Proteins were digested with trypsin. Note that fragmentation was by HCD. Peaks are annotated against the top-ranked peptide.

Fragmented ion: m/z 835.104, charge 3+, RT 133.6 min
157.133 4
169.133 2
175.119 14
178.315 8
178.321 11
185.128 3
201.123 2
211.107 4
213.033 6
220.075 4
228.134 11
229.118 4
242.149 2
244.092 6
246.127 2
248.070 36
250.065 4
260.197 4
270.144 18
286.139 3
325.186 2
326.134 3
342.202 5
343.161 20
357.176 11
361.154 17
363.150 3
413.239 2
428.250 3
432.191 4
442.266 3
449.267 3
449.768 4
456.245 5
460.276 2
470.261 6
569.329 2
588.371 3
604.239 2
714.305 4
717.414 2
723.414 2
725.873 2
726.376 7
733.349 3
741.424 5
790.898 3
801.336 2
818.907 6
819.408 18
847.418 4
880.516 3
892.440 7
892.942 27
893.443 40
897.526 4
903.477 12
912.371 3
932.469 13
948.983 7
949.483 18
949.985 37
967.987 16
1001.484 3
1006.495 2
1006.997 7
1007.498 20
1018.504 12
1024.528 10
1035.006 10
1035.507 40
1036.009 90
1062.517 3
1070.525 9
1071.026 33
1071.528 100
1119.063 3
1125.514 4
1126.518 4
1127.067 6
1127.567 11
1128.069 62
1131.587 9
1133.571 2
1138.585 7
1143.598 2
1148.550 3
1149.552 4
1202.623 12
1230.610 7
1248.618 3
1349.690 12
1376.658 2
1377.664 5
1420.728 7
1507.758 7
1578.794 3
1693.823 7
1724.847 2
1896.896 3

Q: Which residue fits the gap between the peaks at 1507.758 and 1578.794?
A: The spacing comes out at 71.036. That corresponds to alanine (A), residue mass 71.037.

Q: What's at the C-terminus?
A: That is lysine (K).

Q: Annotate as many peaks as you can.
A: 260.20 -> y2 | 460.28 -> y4 | 588.37 -> y5 | 717.41 -> y6 | 903.48 -> y8 | 1018.50 -> y9 | 1131.59 -> y10 | 1202.62 -> y11 | 1349.69 -> y12 | 1420.73 -> y13 | 1507.76 -> y14 | 1578.79 -> y15 | 1693.82 -> y16 | 847.42 -> y16(2+) | 932.47 -> y18(2+) | 967.99 -> y19(2+) | 1024.53 -> y20(2+) | 1138.59 -> y22(2+) | 228.13 -> b2 | 343.16 -> b3 | 456.25 -> b4 | 569.33 -> b5 | 442.27 -> y4-H2O | 1001.48 -> y9-NH3 | 211.11 -> b2-NH3 | 326.13 -> b3-NH3 | 428.25 -> a4

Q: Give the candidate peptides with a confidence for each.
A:
  VQDLLAGIDASAFAIDGEEKAEIK, 0.99
Likely interfering peptide: SC[+57.0215]LAGDIFGEYQFDRPLAIGDR (3+), giving 175.12 -> y1 | 248.07 -> b2 | 361.15 -> b3 | 432.19 -> b4 | 604.24 -> b6 | 741.42 -> y7 | 897.53 -> y8